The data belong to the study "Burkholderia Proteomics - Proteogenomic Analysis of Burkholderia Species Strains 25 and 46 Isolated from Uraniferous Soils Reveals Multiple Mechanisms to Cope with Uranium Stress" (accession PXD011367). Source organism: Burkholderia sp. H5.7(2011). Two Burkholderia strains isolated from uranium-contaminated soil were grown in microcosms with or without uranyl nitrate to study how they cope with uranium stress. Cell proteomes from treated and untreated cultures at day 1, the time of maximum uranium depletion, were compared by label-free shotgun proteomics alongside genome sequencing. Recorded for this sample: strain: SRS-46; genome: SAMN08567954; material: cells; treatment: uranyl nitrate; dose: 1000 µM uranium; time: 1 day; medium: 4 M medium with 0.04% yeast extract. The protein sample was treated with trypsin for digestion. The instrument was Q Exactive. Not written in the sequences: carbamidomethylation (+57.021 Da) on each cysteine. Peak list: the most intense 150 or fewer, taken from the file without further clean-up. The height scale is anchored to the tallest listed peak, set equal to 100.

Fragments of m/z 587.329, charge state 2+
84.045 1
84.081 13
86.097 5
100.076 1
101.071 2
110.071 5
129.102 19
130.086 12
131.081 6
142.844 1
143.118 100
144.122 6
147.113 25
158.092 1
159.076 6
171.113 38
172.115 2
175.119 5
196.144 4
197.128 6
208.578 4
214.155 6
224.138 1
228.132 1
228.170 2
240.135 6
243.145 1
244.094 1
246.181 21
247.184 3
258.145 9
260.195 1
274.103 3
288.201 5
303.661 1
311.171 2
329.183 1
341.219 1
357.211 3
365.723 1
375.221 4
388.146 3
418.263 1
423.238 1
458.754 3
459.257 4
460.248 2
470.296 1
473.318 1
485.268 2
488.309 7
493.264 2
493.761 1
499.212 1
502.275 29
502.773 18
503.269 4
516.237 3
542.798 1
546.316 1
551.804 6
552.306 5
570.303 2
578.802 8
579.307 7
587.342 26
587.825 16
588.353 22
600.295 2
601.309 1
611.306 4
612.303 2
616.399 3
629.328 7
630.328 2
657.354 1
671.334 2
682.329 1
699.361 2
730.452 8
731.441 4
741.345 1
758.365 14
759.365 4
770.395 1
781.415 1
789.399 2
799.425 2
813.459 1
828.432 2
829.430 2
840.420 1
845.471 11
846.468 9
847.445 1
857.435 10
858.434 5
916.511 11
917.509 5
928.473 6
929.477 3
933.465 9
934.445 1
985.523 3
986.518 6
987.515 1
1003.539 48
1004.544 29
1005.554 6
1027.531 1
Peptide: AVSADNKLEVK
Probability: 99%
Modifications: none
Backbone bonds with an ion: 10 of 10
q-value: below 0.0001
Order taken from the database: none
Peaks accounted for:
  84.05 immonium E-H2O
  84.08 immonium K-NH3
  86.10 immonium L/I
  129.10 y1-H2O
  130.09 y1-NH3
  131.08 internal SA-CO
  143.12 a2
  144.12 a2 iso1
  147.11 y1
  159.08 internal SA
  171.11 b2
  172.12 b2 iso1
  228.17 y2-H2O
  240.14 b3-H2O
  243.15 internal NK
  246.18 y2
  247.18 y2 iso1
  258.15 b3
  274.10 internal SAD
  311.17 b4-H2O
  329.18 b4
  357.21 y3-H2O
  365.72 y6++
  375.22 y3
  388.15 internal SADN
  423.24 y7++
  458.75 y8++
  459.26 y8++ iso1
  470.30 y4-H2O
  485.27 internal NKLE
  488.31 y4
  493.26 y9-H2O++
  493.76 y9-H2O++ iso1
  502.28 y9++
  502.77 y9++ iso1
  542.80 y10-H2O++
  551.80 y10++
  552.31 y10++ iso1
  578.80 precursor-NH3++
  579.31 precursor-NH3++ iso1
  616.40 y5
  730.45 y6
  781.42 b8-H2O
  799.43 b8
  828.43 y7-NH3
  845.47 y7
  846.47 y7 iso1
  916.51 y8
  917.51 y8 iso1
  928.47 b9
  929.48 b9 iso1
  985.52 y9-H2O
  986.52 y9-NH3
  987.52 y9-NH3 iso1
  1003.54 y9
  1004.54 y9 iso1
  1005.55 y9 iso2
  1027.53 b10